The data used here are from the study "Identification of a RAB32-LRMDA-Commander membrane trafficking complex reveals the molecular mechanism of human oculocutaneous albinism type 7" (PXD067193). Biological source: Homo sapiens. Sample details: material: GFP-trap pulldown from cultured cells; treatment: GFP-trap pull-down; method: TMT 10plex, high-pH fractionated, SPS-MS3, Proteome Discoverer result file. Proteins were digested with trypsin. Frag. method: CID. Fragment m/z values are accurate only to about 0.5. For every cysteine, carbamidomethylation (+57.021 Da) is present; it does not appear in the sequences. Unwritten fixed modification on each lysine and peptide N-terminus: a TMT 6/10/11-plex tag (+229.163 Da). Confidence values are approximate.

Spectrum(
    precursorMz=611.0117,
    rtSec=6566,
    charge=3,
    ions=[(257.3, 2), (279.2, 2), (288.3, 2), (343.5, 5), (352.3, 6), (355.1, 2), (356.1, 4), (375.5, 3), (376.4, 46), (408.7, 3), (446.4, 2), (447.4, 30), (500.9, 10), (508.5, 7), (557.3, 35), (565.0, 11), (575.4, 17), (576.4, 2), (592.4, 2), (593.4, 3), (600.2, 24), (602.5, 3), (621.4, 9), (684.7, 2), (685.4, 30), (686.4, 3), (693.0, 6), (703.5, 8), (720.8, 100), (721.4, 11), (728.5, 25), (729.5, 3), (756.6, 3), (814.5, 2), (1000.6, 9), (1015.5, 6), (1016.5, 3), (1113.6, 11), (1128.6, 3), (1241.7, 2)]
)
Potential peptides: {"LN[Deamidated]DLEEALQQAK": 0.45, "other": 0.55}
Precursor neutral mass: 1830.013 Da
Assigned peaks: 352.3 = y4++, 376.4 = y1+, 447.4 = y2+, 508.5 = b7++, 557.3 = y3-H2O+, 575.4 = y3+, 576.4 = y3+ isotope, 621.4 = y9-NH3++ or y9-H2O++, 685.4 = y4-H2O+, 693.0 = b10++, 703.5 = y4+, 728.5 = b11++, 1015.5 = b7+, 1128.6 = b8+